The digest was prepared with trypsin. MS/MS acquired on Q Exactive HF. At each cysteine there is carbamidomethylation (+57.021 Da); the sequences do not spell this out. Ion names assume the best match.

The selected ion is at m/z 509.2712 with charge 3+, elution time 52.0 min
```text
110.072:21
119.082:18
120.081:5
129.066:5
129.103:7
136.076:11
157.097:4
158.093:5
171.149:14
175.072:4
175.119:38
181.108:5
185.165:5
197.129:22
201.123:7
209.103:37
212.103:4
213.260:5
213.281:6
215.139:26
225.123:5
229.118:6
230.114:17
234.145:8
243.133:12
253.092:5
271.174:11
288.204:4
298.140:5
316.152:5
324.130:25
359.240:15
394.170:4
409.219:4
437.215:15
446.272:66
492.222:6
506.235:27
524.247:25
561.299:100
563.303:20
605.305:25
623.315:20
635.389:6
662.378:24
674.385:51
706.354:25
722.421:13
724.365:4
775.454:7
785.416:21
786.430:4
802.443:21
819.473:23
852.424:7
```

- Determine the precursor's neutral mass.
  Take the m/z, subtract 1.00728, multiply what remains by 3, and you get 1524.792 Da.

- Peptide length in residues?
  Residue count: 14.

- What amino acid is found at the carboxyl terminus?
  R, arginine.

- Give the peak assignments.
  110.07 -> imm. H; 158.09 -> y1-NH3; 175.12 -> y1; 181.11 -> a2; 201.12 -> int. LS; 209.10 -> b2; 212.10 -> int. TQ-H2O; 229.12 -> int. DL; 230.11 -> int. TQ; 253.09 -> int. HD; 271.17 -> y2-NH3; 288.20 -> y2; 298.14 -> int. DLS-H2O; 316.15 -> int. DLS; 324.13 -> b3; 359.24 -> y3; 409.22 -> a4; 437.22 -> b4; 446.27 -> y4; 506.24 -> b5-H2O; 524.25 -> b5; 561.30 -> y5; 605.31 -> b6-H2O; 623.32 -> b6; 674.39 -> y6; 706.35 -> b7-H2O; 724.37 -> b7; 785.42 -> y7-NH3; 802.44 -> y7; 852.42 -> b8

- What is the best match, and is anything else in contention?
  AHDLSVTQLDSALR
Conf.: 99%
Other possibilities: n/a

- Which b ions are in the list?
  b2, b3, b4, b5, b6, b7 and b8.

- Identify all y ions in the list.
  y1, y2, y3, y4, y5, y6 and y7.

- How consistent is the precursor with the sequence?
  That is an error of +1.4 ppm, since the calculated m/z is 509.2705.

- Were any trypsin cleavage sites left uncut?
  None present.